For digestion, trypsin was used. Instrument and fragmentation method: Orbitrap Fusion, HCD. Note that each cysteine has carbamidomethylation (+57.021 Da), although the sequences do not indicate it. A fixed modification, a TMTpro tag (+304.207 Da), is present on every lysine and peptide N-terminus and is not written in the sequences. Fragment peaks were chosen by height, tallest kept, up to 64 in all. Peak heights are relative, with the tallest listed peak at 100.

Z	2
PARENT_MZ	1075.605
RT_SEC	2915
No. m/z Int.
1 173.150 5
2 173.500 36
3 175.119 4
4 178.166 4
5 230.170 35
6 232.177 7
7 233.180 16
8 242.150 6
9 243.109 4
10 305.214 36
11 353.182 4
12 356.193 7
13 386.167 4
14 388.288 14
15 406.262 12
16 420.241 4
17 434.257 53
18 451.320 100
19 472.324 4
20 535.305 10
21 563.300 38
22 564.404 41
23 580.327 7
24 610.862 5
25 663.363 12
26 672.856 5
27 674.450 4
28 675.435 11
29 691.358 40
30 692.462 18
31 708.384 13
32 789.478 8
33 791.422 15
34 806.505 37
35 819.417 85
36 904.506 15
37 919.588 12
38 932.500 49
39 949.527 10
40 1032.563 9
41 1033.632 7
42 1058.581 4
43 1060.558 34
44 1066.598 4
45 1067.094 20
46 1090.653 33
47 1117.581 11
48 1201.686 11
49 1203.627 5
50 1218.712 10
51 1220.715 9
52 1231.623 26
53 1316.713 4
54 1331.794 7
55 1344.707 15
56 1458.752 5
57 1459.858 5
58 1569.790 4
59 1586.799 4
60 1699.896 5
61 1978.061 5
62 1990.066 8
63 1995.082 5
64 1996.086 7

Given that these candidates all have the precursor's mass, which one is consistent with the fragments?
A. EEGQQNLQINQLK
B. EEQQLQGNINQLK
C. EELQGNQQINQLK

B
b and y ions matched: 12 for A, 22 for B and 12 for C.

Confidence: 99%
Ions assigned: 242.150 int(QL) | 243.109 int(NQ) | 305.214 intact tag | 356.193 int(INQ) | 386.167 int(EQQ) | 406.262 a1 | 434.257 b1 | 451.320 y1 | 535.305 a2 | 563.300 b2 | 564.404 y2 | 663.363 a3 | 674.450 y3-18 | 675.435 y3-17 | 691.358 b3 | 692.462 y3 | 789.478 y4-17 | 791.422 a4 | 806.505 y4 | 819.417 b4 | 904.506 a5 | 919.588 y5 | 932.500 b5 | 1032.563 a6 | 1033.632 y6 | 1060.558 b6 | 1066.598 p-18^2 | 1067.094 p-17^2 | 1090.653 y7 | 1117.581 b7 | 1201.686 y8-17 | 1203.627 a8 | 1218.712 y8 | 1231.623 b8 | 1316.713 a9 | 1331.794 y9 | 1344.707 b9 | 1458.752 b10 | 1459.858 y10 | 1569.790 b11-17 | 1586.799 b11 | 1699.896 b12